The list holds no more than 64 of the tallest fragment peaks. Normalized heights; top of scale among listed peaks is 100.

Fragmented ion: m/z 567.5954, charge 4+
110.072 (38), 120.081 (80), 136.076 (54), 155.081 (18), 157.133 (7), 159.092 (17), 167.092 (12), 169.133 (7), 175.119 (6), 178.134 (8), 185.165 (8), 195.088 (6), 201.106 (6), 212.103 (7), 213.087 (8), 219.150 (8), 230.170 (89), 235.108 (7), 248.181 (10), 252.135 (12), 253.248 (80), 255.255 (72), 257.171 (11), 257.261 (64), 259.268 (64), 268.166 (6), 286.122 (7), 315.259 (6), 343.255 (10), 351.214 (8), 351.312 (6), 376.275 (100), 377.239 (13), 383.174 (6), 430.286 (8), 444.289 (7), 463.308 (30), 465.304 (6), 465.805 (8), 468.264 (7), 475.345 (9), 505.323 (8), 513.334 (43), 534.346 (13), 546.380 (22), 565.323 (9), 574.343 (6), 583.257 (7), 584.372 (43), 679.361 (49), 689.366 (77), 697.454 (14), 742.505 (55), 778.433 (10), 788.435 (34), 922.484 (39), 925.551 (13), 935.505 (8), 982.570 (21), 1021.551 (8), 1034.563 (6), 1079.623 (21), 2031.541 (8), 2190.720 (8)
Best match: (tmt)-LSSGDVFVILAGHPVAVK(tmt) [near certain, 99%]
Chemical formula: C100[13C]8H177N23[15N]2O27 | Explained intensity: 38% | Backbone bonds with an ion: 11 of 17 | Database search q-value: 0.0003 | Protein: Cupin type-1 domain-containing protein (KIW84_055578, A0A9D4WW22) | Position in protein: 359-376 | Taxon: Pisum sativum | Measured neutral mass: 2266.352 Da
Peak annotations:
| m/z | ion |
|---|---|
| 376.275 | y1 |
| 475.345 | y2 |
| 546.380 | y3 |
| 742.505 | y5 |
| 343.255 | b1 |
| 430.286 | b2 |
| 574.343 | b4 |
| 689.366 | b5 |
| 788.435 | b6 |
| 935.505 | b7 |
| 1034.563 | b8 |
| 315.259 | a1 |
| 268.166 | internal PVA |
| 110.072 | imm. H |
| 120.081 | imm. F |
| 230.170 | tag ion |

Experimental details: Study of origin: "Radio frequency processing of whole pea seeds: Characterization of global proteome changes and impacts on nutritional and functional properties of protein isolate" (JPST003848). The analysed material came from Lathyrus oleraceus subsp. oleraceus. Recorded for this sample: material: seed protein isolate. The protease used was trypsin. Tandem mass spectra were obtained on Q Exactive.